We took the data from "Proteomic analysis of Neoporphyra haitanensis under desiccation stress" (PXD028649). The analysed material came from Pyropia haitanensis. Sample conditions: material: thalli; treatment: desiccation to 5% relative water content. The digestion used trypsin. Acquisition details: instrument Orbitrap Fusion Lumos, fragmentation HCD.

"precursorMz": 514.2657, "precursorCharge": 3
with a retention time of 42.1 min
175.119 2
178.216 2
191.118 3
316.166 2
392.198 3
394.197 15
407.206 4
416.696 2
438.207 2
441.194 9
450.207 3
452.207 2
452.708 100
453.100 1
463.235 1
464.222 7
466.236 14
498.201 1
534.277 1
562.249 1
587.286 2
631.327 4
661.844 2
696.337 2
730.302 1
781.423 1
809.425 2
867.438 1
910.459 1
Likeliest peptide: AFGAEVVLTPAAGGMK with a sodium ion in place of a proton (+21.982 Da); the site is not settled, probability 0.40
Precursor neutral mass: 1539.775 Da
Peak annotations: 191.118 is a2 | 316.166 is y7++ | 392.198 is y4 | 463.235 is y5 | 498.201 is b5 | 534.277 is y6 | 631.327 is y7 | 661.844 is y14++ | 696.337 is b7 | 781.423 is a8 | 809.425 is b8